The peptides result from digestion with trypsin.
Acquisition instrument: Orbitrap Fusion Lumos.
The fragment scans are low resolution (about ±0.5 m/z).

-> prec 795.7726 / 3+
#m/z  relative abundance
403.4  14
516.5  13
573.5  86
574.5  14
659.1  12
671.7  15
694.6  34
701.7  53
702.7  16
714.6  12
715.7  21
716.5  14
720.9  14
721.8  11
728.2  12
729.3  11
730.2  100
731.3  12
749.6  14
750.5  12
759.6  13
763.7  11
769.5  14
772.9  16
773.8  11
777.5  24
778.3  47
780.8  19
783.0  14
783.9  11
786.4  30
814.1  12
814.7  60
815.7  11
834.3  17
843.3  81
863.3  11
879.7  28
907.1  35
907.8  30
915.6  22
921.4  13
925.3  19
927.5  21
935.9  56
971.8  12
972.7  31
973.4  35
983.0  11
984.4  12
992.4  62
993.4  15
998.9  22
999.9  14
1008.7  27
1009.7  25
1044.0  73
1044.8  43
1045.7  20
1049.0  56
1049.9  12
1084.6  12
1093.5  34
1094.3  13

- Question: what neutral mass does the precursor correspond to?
  Applying (m/z − 1.00728) × 3 yields 2384.296 Da.

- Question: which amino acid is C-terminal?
  Arginine, symbol R.

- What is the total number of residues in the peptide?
  22 residues.

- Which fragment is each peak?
  403.4 (y(3) +LDR), 516.5 (y(4) +L), 573.5 (y(5) +G), 701.7 (y(6) +Q), 814.7 (y(7) +L), 998.9 (y(9) +AL), 671.7 (y(12)++ +PFV), 879.7 (y(15)++ +MER), 972.7 (y(17)++ +DA), 1044.0 (y(19)++ +AA), 1093.5 (y(20)++ +V), 759.6 (b(8)), 694.6 (b(13)++), 730.2 (b(14)++ +A), 843.3 (b(16)++ +LL), 907.1 (b(17)++ +Q), 935.9 (b(18)++ +G), 992.4 (b(19)++ +L), 1049.0 (b(20)++ +L), 574.5 (y(5) iso1), 702.7 (y(6) iso1), 815.7 (y(7) iso1), 999.9 (y(9) iso1)

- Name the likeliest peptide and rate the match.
  SLVAADAMERPFVALLQGLLDR
Estimated probability: 99%

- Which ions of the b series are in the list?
  b8, b13, b14, b16, b17, b18, b19 and b20.